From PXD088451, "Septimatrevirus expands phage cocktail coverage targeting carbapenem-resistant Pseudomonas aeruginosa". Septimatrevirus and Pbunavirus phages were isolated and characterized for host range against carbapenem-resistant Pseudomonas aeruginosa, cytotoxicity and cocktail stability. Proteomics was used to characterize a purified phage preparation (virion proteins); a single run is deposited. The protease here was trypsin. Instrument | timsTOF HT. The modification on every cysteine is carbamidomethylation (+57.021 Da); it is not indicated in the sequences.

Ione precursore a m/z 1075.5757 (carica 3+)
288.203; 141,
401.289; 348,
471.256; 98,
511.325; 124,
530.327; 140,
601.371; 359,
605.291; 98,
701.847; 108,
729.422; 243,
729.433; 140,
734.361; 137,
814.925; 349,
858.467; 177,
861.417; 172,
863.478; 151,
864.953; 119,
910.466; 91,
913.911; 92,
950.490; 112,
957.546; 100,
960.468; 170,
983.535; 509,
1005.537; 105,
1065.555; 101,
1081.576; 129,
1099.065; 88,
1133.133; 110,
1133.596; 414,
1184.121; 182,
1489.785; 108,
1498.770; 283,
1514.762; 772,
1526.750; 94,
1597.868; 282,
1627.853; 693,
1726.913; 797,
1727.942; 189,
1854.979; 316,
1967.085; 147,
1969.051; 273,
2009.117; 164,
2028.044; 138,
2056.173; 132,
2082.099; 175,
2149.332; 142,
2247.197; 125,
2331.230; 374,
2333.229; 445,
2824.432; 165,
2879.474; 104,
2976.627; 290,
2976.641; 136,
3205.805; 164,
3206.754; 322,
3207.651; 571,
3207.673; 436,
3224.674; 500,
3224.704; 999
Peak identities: 288.20 y(2), 401.29 y(3), 530.33 y(4), 601.37 y(5), 605.29 b(6), 729.42 y(6), 858.47 y(7), 861.42 b(8), 957.55 y(8), 960.47 b(9), 1133.13 y(20)++, 1498.77 y(13), 1514.76 b(14), 1597.87 y(14), 1627.85 b(15), 1726.91 b(16), 1854.98 b(17), 2009.12 y(18), 2082.10 b(19), 2247.20 y(20)-H2O, 2824.43 b(26), 3224.70 precursor
Ranking:
1. IAFESGQQVQQGQLLVQLNDAVEQAELIR - 0.99
Elemental formula: C140H230N40O47 | Calculated mass: 3223.6837 Da | Backbone bonds with an ion: 16 of 28 | Precursor neutral mass: 3223.705 Da